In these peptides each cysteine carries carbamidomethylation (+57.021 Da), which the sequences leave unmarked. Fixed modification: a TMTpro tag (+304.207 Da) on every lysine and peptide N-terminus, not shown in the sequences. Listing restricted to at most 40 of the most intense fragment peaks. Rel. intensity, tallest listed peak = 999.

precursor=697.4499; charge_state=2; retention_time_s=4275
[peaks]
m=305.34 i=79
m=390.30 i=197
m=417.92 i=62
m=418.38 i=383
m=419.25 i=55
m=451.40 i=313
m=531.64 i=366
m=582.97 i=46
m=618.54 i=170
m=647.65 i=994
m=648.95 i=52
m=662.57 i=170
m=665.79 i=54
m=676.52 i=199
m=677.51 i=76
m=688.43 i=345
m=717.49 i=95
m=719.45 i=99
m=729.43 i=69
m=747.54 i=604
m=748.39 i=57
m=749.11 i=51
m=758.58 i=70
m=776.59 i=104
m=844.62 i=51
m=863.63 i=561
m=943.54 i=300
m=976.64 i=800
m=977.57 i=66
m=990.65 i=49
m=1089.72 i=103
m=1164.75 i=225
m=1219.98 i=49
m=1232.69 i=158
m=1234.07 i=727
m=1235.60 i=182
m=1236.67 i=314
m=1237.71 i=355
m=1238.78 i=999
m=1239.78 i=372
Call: IISEPVK
Chance of being right: 0.98
Lower-ranked matches: none close
Precursor error: +1.1 ppm
Bond coverage: 6 of 6
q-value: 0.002
Order not shown by the fragments: none
Peak assignments:
a1 390.30
b1 418.38
b1 13C 419.25
y1 451.40
b2 531.64
b3 618.54
y3 647.65
parent-H2O++ 688.43
a4 719.45
b4-H2O 729.43
b4 747.54
b4 13C 748.39
y4-H2O 758.58
y4 776.59
b5 844.62
y5 863.63
b6 943.54
y6 976.64
y6 13C 977.57

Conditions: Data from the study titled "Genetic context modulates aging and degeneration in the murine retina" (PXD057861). Sample species: Mus musculus. Recorded for this sample: material: retina; mixed conditions: nine mouse strains at 4, 12 and 18 months, both sexes, plus pooled carrier channel. The digesting enzyme was trypsin. Spectra were acquired by CID fragmentation; the instrument was Orbitrap Eclipse. The fragment scans are low resolution (about ±0.5 m/z).